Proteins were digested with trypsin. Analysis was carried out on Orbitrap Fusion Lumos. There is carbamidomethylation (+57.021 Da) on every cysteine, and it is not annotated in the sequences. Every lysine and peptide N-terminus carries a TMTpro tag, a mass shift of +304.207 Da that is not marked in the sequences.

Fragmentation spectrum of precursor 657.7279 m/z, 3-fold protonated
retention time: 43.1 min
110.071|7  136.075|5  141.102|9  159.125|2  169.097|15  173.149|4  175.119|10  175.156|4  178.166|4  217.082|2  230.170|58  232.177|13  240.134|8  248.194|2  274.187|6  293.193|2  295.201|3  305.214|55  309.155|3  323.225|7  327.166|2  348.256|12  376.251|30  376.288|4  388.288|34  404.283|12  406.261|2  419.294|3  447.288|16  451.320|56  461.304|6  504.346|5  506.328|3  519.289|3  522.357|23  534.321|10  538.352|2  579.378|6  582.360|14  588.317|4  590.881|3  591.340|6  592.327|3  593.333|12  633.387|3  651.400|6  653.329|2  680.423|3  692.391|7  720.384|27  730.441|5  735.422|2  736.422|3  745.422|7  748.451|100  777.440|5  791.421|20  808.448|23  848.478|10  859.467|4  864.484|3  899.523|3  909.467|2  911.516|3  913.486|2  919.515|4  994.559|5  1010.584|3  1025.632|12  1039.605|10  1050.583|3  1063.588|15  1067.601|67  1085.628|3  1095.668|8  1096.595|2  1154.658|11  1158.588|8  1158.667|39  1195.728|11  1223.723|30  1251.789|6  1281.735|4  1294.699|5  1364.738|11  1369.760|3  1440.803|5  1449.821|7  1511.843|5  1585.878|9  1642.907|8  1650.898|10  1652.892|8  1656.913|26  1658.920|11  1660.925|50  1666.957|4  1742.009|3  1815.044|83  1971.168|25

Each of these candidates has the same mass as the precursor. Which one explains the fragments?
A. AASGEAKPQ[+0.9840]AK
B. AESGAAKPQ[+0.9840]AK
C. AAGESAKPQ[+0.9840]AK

Answer: A
b and y ions that find a matching peak: 14 for A, 12 for B and 12 for C.

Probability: 99%
Labelled peaks: 451.320 (y1), 522.357 (y2), 651.400 (y3), 748.451 (y4), 590.881 (y5^2), 1251.789 (y6), 376.251 (b1), 447.288 (b2), 534.321 (b3), 591.340 (b4), 720.384 (b5), 791.421 (b6), 1223.723 (b7), 1449.821 (b9), 504.346 (y2-H2O), 633.387 (y3-H2O), 730.441 (y4-H2O), 348.256 (a1), 419.294 (a2), 506.328 (a3), 692.391 (a5), 1195.728 (a7), 1971.168 (precursor), 305.214 (whole tag)